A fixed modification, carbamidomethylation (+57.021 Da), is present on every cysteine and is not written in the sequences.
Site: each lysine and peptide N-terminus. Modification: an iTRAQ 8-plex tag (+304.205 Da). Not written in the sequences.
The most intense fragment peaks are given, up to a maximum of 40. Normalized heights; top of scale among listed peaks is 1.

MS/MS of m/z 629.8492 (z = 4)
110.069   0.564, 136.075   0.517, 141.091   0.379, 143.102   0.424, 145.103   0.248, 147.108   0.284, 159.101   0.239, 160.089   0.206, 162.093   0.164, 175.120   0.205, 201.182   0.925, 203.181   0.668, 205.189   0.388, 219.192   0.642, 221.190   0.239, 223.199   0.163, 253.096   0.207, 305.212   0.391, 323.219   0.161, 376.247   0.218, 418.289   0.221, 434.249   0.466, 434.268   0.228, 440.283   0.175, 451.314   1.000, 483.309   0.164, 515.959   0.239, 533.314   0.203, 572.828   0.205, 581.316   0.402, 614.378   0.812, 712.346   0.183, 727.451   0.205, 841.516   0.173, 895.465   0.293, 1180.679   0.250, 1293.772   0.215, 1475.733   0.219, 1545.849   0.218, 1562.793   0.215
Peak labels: 451.314 = y1 +K, 614.378 = y2 +Y, 727.451 = y3 +L, 841.516 = y4 +N, 434.249 = b1 +E, 581.316 = b2 +F, 712.346 = b3 +M, 572.828 = b4^2+ +K, 1475.733 = b7 +DTD, 1562.793 = b8 +S, 895.465 = b10^2+ +IN, 136.075 = imm Y, 305.212 = intact tag
Match: EFMKDTDSINLYK, 99%
Mods: only the fixed ones | Molecular formula: C92[13C]21H182N25[15N]3O33S | Mass error: -3.3 ppm | Share of listed intensity explained: 38% | Bond coverage: 10 of 12 | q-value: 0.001 | Protein match: Exportin-1 (Xpo1, Q6P5F9) | Residues: 443-455 | Observed mass: 2515.368 Da | Residues the ladder does not order: D5-D7

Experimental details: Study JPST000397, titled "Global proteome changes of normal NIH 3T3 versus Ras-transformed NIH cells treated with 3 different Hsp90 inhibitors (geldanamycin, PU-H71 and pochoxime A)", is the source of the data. Organism: Mus musculus. Experimental condition: material: cultured fibroblast cells; time: 24 h treatment; medium: DMEM with 10% fetal bovine serum; mixed in run: normal NIH-3T3 and Ras-transformed NIH-3T3 cells treated with vehicle (DMSO), geldanamycin, PU-H71 or pochoxime A. Digestion enzyme: trypsin. MS instrument: TripleTOF 5600.